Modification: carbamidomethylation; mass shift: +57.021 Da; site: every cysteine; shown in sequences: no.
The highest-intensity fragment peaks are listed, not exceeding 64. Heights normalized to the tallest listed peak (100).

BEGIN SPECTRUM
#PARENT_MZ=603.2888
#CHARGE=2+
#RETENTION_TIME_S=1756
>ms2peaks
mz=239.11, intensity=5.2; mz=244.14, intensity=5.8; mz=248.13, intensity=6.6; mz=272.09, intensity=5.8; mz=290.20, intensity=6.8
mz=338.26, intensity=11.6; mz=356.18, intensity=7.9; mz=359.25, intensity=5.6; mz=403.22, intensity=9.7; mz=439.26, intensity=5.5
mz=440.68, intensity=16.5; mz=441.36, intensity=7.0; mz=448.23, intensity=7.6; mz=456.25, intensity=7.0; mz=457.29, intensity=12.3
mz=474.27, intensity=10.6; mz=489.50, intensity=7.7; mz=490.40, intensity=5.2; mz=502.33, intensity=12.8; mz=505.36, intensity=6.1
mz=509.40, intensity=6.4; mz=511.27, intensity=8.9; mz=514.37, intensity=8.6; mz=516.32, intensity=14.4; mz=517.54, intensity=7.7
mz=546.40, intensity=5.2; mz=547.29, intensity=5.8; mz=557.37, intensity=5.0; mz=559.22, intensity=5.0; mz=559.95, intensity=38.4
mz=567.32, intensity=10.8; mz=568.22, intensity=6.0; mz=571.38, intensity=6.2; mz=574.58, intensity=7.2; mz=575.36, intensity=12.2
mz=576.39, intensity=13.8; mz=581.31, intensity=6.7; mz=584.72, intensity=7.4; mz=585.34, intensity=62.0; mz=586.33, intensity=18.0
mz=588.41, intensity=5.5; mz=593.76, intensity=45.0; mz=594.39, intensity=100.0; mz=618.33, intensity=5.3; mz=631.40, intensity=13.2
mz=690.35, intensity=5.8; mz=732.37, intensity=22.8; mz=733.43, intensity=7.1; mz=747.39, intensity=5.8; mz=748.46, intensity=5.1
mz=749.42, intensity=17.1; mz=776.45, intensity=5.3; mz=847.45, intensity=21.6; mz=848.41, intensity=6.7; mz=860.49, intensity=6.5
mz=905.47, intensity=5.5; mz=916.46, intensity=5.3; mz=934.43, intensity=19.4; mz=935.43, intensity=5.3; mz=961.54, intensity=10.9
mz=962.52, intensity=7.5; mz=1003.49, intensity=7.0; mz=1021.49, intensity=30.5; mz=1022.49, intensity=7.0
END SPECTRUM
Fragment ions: 244.14 a3+, 272.09 b3+, 290.20 y2+, 359.25 b4+, 403.22 y3+, 456.25 b5-H2O+, 474.27 b5+, 502.33 y9-H2O++, 511.27 y9++, 516.32 y4+, 547.29 a6+, 559.95 y10++, 575.36 b6+, 594.39 parent-H2O++, 631.40 y5+, 690.35 b7+, 732.37 y6+, 733.43 y6+ isotope, 847.45 y7+, 848.41 y7+ isotope, 934.43 y8+, 935.43 y8+ isotope, 1021.49 y9+, 1022.49 y9+ isotope
Interpretation: SPSSDTDLLDR
Certainty: 99%
Modifications: none
Formula: C48H80N14O22
Theoretical neutral mass: 1204.5572 Da
Mass error: +4.9 ppm
Precursor neutral mass: 1204.563 Da
Peptide ends: one end was not made by the enzyme

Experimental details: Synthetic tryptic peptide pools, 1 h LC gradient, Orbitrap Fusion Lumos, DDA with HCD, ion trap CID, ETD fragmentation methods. The sample: run type: standard; material: synthetic tryptic peptide pool. Precursor fragmentation: CID. Low-resolution MS/MS; allow 0.5 m/z on fragment masses. The sample consists of synthetic peptides.